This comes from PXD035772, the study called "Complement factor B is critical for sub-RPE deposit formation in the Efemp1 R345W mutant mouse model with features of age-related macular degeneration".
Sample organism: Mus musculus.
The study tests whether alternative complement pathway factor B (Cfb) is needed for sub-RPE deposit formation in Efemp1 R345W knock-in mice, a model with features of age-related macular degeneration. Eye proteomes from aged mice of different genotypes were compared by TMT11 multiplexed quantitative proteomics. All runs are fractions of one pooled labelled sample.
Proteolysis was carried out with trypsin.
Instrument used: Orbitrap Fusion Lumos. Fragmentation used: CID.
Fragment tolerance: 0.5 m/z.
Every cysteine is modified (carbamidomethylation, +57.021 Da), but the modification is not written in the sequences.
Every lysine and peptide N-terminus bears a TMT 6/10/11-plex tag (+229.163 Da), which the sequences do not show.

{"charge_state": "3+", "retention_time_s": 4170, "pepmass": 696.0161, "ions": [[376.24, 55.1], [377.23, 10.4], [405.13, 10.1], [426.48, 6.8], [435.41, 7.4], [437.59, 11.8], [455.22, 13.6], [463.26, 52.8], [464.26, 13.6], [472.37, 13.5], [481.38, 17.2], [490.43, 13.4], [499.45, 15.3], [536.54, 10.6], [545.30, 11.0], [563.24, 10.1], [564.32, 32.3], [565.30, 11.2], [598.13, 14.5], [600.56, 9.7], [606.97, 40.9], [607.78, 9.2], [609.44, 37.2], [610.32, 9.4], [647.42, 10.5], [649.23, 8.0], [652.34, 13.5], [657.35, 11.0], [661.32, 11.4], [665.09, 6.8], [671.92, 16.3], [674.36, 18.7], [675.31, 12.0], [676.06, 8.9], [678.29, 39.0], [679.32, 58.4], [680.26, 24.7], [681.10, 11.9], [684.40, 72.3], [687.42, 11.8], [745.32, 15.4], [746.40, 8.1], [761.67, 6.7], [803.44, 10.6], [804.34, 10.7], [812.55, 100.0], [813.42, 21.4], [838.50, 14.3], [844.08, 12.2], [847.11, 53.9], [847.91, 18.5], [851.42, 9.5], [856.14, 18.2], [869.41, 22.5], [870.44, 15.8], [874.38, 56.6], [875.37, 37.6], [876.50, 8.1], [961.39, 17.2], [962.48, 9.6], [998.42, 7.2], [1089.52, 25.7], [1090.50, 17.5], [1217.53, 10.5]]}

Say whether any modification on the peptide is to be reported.
Yes, it is modified: oxidation to kynurenine on W10.

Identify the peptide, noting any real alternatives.
VSEEAESQQW(kyn)DTSK (confidence 0.90)

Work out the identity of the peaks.
376.24  y1
463.26  y2
564.32  y3
679.32  y4
869.41  y5
435.41  y5^2
499.45  y6^2
563.24  y7^2
606.97  y8^2
545.30  b3
674.36  b4
745.32  b5
874.38  b6
961.39  b7
481.38  b7^2
1089.52  b8
1217.53  b9
609.44  b9^2
761.67  b11^2
812.55  b12^2
856.14  b13^2
661.32  y4-H2O
851.42  y5-H2O
472.37  b7-H2O^2
803.44  b12-H2O^2
847.11  b13-H2O^2
377.23  y1 isotope
464.26  y2 isotope
565.30  y3 isotope
680.26  y4 isotope
746.40  b5 isotope
870.44  y5 isotope
875.37  b6 isotope
962.48  b7 isotope
1090.50  b8 isotope

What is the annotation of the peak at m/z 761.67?
Peak at m/z 761.67, assigned b11^2: the first 11 residues (VSEEAESQQWD), charge 2+.

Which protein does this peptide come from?
Spectrin beta chain, non-erythrocytic 1 (Sptbn1, Q62261), residues 2109 to 2122.

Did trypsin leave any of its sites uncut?
Zero missed sites.

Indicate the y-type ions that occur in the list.
y1, y2, y3, y4, y5, y6, y7 and y8.